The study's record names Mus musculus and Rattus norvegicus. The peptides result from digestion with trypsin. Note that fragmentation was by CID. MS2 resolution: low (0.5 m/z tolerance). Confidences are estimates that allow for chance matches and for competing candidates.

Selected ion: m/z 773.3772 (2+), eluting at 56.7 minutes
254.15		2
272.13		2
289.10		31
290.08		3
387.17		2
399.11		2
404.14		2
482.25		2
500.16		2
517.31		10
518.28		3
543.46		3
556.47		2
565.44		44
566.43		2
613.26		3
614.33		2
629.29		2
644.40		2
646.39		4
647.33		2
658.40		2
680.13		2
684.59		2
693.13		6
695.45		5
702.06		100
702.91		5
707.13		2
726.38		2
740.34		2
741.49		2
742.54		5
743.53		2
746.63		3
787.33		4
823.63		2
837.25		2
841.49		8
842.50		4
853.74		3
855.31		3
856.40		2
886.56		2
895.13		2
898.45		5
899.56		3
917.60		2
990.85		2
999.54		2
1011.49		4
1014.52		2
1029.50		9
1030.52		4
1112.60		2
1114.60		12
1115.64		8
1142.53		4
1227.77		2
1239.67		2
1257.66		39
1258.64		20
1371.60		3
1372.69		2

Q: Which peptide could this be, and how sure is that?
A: (+27.99)-DSADTLRLELDGGR [fairly high]

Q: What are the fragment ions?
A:
y(3): 289.10
y(5): 517.31
y(6): 646.39
y(10)²⁺: 565.44
y(12)²⁺: 658.40
y(13)²⁺: 702.06
b(7): 787.33
b(9): 1029.50
b(10): 1142.53
b(11): 1257.66
b(13): 1371.60
y(7)-H2O: 741.49
y(7)-NH3: 742.54
y(8)-NH3: 898.45
b(5)-H2O: 500.16
b(6)-H2O: 613.26
a(10): 1114.60
y(6) 13C: 647.33
y(7)-NH3 13C: 743.53
y(8)-NH3 13C: 899.56
b(9) 13C: 1030.52
b(11) 13C: 1258.64
b(13) 13C: 1372.69

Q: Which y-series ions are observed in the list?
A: y3, y5, y6, y10, y12 and y13.